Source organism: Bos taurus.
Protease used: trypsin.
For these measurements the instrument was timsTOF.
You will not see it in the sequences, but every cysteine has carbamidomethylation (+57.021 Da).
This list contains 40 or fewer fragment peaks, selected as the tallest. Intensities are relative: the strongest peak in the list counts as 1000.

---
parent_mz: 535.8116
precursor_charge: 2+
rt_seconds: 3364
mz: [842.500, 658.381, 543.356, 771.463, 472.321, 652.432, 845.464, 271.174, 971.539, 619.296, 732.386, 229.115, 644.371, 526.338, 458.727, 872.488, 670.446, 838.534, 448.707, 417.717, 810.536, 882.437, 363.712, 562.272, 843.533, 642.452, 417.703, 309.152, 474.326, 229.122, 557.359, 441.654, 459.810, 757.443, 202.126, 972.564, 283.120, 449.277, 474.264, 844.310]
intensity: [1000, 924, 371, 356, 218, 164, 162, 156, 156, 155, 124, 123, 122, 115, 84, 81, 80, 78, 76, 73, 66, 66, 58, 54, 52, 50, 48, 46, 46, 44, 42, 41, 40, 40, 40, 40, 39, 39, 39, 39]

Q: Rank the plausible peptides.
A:
  VEAIDAALLR (prob. 99%)

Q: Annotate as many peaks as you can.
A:
mz,ion
842.500,y8
658.381,y6
543.356,y5
771.463,y7
472.321,y4
271.174,y2-NH3
971.539,y9
229.115,b2

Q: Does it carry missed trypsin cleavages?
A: Zero.

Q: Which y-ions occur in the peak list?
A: y4, y5, y6, y7, y8 and y9.

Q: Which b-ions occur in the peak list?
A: b2.